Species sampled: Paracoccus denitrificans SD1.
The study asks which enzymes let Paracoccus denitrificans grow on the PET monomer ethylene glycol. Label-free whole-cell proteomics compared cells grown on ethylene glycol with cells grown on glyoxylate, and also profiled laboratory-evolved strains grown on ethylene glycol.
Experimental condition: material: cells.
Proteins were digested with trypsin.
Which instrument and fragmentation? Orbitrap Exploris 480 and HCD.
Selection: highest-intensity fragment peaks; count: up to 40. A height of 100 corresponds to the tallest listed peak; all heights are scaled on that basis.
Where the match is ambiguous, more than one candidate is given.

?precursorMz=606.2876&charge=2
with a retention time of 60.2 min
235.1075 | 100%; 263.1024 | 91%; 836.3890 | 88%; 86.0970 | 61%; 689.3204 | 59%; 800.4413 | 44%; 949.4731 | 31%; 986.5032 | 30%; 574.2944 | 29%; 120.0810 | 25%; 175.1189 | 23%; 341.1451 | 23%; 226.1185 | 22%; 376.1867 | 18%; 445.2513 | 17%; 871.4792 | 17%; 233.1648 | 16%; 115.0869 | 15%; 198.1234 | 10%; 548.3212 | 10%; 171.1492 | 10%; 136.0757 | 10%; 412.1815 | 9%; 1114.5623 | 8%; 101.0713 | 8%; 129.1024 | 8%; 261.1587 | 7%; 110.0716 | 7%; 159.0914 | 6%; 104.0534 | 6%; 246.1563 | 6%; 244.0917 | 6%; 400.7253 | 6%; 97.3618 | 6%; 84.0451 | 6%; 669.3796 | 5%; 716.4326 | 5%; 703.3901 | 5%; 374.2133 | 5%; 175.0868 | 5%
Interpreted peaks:
y_1: 175.1189
y_2: 246.1563
y_3: 374.2133
y_4: 445.2513
y_5: 574.2944
y_6: 689.3204
y_7: 836.3890
y_8: 949.4731
b_2: 263.1024
b_3: 376.1867
a_2: 235.1075
int. FL-CO: 233.1648
int. FL: 261.1587
imm. E-H2O: 84.0451
imm. L/I: 86.0970
imm. Q: 101.0713
imm. F: 120.0810
Proposed peptide: DFLFDEAQAR [near certain, 99%]
Monoisotopic mass: 1210.5619 Da
Precursor error: -1.0 ppm
Intensity explained: 68%
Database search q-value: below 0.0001
Taxon: Paracoccus denitrificans
Order not shown by the fragments: D1-F2